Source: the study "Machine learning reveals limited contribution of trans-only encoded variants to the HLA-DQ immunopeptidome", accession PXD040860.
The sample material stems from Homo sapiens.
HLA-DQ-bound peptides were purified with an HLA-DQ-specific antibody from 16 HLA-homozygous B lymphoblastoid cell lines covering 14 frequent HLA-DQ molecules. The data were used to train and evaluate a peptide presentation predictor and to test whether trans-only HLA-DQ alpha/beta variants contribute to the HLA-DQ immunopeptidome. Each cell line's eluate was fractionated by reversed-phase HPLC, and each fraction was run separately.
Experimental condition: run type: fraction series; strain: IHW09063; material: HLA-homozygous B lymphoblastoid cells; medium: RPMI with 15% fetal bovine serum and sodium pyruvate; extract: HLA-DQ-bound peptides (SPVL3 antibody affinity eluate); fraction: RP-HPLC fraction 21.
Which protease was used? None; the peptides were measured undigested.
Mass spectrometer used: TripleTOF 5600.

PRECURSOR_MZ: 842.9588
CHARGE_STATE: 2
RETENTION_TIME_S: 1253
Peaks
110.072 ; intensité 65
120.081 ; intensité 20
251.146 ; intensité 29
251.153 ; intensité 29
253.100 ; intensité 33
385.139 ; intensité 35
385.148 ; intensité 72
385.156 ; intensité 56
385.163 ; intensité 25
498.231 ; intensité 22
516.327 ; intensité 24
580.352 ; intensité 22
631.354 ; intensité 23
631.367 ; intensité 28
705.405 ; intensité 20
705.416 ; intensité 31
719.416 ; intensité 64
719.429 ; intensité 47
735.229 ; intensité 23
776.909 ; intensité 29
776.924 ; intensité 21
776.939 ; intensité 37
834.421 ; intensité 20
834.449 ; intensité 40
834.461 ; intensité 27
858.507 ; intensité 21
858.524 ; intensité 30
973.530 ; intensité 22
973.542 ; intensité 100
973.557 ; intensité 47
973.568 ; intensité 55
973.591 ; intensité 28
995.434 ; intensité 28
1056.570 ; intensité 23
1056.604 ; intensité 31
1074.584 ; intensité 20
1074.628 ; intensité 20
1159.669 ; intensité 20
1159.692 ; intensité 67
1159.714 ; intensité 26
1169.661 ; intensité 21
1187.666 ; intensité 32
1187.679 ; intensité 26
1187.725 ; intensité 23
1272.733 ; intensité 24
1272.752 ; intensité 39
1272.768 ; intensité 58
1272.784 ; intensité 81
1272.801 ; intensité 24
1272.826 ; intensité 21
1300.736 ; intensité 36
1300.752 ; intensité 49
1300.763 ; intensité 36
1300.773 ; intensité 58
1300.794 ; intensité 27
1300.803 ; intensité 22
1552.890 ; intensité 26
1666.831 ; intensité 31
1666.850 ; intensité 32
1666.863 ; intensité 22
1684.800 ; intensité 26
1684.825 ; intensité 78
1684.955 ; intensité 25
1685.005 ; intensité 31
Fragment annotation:
ion	m/z
y3	385.148
y4	498.231
b4	516.327
b5	631.354
b7	858.524
b8	973.542
b9	1074.584
b10	1187.679
b11	1300.763
b12++	719.416
b13	1552.890
b13++	776.924
b9-H2O	1056.570
b10-H2O	1169.661
a10	1159.692
a11	1272.768
prec-NH3++	834.449
imm. H	110.072
imm. F	120.081
Top hit: LVFRDVKDTILHDN
Probability correct: 0.99
Formula: C75H121N21O23 | Calculated mass: 1683.8944 Da | Precursor error: +5.1 ppm | Share of listed intensity explained: 34% | Species: Homo sapiens | Observed mass: 1683.903 Da | Order taken from the database: L1-R4, V6-K7